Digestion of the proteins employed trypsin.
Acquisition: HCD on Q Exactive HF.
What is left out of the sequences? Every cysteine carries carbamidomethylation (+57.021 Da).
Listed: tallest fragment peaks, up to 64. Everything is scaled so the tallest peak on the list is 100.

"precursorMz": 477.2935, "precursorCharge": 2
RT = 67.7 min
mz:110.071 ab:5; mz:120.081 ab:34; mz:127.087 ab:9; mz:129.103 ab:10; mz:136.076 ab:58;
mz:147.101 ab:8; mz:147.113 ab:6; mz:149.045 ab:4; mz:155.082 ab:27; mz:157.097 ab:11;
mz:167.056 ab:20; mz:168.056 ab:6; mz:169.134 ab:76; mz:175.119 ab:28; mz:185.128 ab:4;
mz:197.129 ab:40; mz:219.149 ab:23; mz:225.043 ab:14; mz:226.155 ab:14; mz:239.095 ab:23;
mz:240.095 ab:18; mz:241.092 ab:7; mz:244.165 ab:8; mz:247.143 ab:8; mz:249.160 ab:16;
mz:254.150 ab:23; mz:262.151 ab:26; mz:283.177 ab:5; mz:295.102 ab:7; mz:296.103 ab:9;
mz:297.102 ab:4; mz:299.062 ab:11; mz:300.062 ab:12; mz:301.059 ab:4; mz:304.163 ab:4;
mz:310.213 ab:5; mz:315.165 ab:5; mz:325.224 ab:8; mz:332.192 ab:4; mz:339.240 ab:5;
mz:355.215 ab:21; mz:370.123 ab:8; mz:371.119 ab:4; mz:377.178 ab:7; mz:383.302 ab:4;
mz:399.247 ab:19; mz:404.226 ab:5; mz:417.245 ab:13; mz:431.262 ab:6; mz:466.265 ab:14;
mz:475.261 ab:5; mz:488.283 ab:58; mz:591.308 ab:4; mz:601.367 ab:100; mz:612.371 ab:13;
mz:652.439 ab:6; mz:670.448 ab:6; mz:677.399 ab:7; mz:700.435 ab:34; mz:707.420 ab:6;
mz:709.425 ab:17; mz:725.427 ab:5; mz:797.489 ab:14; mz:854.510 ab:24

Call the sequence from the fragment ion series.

Precursor m/z 477.2935 at 2+ works out to 952.572 Da neutral mass.

y-ion series, C-terminus onward, starting at 19.018 (water plus a proton):
y1 175.119: +156.101 = R
y2 304.163: +129.044 = E
y3 417.245: +113.082 = L/I
y4 488.283: +71.038 = A
y5 601.367: +113.084 = L/I
y6 700.435: +99.068 = V
y7 797.489: +97.054 = P
y8 854.510: +57.021 = G
Final y -> MH+: 99.07 = V

b series, read from the N-terminus, starting from a proton (1.007):
b(n) 157.097: +156.090 = a gap consistent with R, or G + V
b(n) 254.150: +97.053 = P

VGPVIALER is the matched peptide, and its calculated mass is 952.571 Da. Telling L from I takes more than these masses.

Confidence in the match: 0.99
Peaks accounted for:
- 175.12: y(1)
- 304.16: y(2)
- 417.25: y(3)
- 488.28: y(4)
- 601.37: y(5)
- 700.44: y(6)
- 797.49: y(7)
- 399.25: y(7)²⁺
- 854.51: y(8)
- 157.10: b(2)
- 254.15: b(3)
- 129.10: a(2)
- 226.16: a(3)
- 310.21: int. PVI